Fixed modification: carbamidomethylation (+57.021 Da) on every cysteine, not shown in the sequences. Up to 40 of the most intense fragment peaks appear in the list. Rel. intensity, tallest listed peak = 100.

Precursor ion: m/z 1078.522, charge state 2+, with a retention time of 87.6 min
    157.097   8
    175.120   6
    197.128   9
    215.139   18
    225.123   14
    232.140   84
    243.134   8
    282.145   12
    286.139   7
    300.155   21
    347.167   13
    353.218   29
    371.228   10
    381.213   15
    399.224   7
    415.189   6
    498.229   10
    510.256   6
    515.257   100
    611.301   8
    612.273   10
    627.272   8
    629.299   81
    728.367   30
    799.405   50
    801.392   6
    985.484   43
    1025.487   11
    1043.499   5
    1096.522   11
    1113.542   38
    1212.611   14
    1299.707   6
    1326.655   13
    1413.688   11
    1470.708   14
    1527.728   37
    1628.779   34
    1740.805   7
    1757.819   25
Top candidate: EIGVETGGSNVQWAVNPADGR, very high, 99%
PTMs: none; Formula: C91H142N28O33; Calculated mass: 2155.0294 Da; Cleavages seen: 17 of 20; Source protein: Carbamoyl phosphate synthase large chain (carB, Q5LUX9); Observed mass: 2155.029 Da
Peak assignments:
    157.097   8 <GV internal>
    175.120   6 <y1>
    197.128   9 <?>
    215.139   18 <a2>
    225.123   14 <b2-H2O>
    232.140   84 <y2>
    243.134   8 <b2>
    282.145   12 <b3-H2O>
    286.139   7 <GVE internal>
    300.155   21 <b3>
    347.167   13 <y3>
    353.218   29 <?>
    371.228   10 <a4>
    381.213   15 <b4-H2O>
    399.224   7 <b4>
    415.189   6 <?>
    498.229   10 <y5-NH3>
    510.256   6 <b5-H2O>
    515.257   100 <y5>
    611.301   8 <b6-H2O>
    612.273   10 <y6-NH3>
    627.272   8 <?>
    629.299   81 <y6>
    728.367   30 <y7>
    799.405   50 <y8>
    801.392   6 <?>
    985.484   43 <y9>
    1025.487   11 <b11-H2O>
    1043.499   5 <b11>
    1096.522   11 <y10-NH3>
    1113.542   38 <y10>
    1212.611   14 <y11>
    1299.707   6 <?>
    1326.655   13 <y12>
    1413.688   11 <y13>
    1470.708   14 <y14>
    1527.728   37 <?>
    1628.779   34 <y16>
    1740.805   7 <y17-NH3>
    1757.819   25 <y17>

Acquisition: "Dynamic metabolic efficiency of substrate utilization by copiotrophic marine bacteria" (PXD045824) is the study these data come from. The study covers Alteromonas macleodii and Ruegeria pomeroyi DSS-3. Sample conditions: strain: DSS-3; material: cells; medium: glucose + acetate. The proteins underwent trypsin digestion. The instrument used was Orbitrap Fusion.